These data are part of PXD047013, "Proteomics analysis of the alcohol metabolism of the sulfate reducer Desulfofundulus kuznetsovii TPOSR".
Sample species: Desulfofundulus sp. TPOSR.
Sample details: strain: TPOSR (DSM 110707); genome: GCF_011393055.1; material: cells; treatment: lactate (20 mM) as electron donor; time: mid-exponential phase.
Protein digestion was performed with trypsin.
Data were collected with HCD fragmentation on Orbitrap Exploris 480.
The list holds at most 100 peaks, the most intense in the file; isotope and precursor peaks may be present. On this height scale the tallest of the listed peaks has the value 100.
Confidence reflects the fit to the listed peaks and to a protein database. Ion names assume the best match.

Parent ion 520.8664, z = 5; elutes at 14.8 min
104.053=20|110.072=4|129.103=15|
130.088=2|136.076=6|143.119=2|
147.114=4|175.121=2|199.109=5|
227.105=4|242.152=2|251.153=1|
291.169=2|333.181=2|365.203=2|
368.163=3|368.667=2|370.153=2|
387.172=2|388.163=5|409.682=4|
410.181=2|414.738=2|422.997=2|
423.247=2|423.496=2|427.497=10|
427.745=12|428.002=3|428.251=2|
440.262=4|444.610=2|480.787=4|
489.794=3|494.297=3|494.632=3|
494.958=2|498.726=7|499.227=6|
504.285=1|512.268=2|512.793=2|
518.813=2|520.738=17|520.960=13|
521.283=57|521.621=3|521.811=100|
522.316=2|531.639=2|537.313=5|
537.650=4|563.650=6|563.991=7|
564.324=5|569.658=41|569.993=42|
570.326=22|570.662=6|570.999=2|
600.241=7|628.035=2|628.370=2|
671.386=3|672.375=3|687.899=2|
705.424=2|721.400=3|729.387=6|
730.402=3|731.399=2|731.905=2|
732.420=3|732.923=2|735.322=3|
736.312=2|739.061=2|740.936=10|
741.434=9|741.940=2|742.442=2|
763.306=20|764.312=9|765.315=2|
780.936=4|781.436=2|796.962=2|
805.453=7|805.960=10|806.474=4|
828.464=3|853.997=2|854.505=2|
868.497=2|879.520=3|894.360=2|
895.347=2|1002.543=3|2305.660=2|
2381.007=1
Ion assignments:
ion	m/z
y1 +K	147.114
y3 +GE	333.181
y6 +PNK	672.375
y7 +G	729.387
y7^2	365.203
y8 +V	828.464
y8^2	414.738
y13^2	705.424
y14^2 +A	740.936
y14^3	494.297
y15^2 +E	805.453
y15^3	537.313
y16^2 +P	853.997
y16^3	569.658
b3 +SYH	388.163
b5 +PD	600.241
b6 +Y	763.306
b7 +M	894.360
y1-H2O	129.103
y1-NH3	130.088
y14-NH3^2	732.420
y15-NH3^2	796.962
b3-H2O	370.153
a6	735.322
internal PE-CO	199.109
internal PE	227.105
immonium M	104.053
immonium H	110.072
immonium Y	136.076
y14^3+i	494.632
y15^3+i	537.650
y16^3+i	569.993
y16^3+2i	570.326
y16^3+3i	570.662
y14-NH3^2+i	732.923
y14^2+i	741.434
y14^2+2i	741.940
y14^2+3i	742.442
b6+i	764.312
b6+2i	765.315
y15^2+i	805.960
y16^2+i	854.505
Possible identities:
* SYHPDYMPEATRPVKVGPNKGEK	secure, 99%
Chemical formula: C115H178N32O35S | Calculated mass: 2599.2853 Da | Error: +4.0 ppm | Share of listed intensity explained: 47% | From protein: Succinate dehydrogenase / fumarate reductase flavoprotein subunit (SAMN02745219_03089, A0A1M6L904) | Location: 39-61 | Residues whose order the peaks leave open: S1-H3, P4-D5, T11-K15, P18-K20, G21-E22